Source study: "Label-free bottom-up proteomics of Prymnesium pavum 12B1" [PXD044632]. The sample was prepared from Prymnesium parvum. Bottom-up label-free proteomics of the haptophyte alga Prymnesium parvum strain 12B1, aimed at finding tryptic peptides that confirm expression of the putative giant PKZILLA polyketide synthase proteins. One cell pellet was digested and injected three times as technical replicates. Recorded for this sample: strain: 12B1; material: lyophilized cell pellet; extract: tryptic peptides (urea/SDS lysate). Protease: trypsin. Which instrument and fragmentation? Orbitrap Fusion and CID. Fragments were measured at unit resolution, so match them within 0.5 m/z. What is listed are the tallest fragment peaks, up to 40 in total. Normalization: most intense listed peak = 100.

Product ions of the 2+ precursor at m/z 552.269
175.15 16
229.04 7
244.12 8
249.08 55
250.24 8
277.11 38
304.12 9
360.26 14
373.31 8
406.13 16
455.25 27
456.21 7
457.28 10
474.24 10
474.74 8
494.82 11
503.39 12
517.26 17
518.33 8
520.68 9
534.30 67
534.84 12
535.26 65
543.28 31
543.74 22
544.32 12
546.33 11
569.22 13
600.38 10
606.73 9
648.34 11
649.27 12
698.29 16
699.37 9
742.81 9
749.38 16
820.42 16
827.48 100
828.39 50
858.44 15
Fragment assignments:
  244.12 y2 +PK
  455.25 y4 +PN
  569.22 y5 +N
  698.29 y6 +E
  827.48 y7 +E
  277.11 b2 +YI
  406.13 b3 +E
  649.27 b5 +EN
  517.26 b4-H2O
  249.08 a2
  543.28 precursor-H2O²⁺
  456.21 y4+i
  518.33 b4-H2O+i
  699.37 y6+i
  828.39 y7+i
Best hit: YIEENPNPK
Confidence: high
Also possible: n/a
Molecular formula: C49H74N12O17
Calculated mass: 1102.5295 Da
Intensity explained: 51%
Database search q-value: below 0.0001
Protein: Anaphase-promoting complex subunit 4 WD40 domain-containing protein (AB1Y20_016554, A0AB34IA41)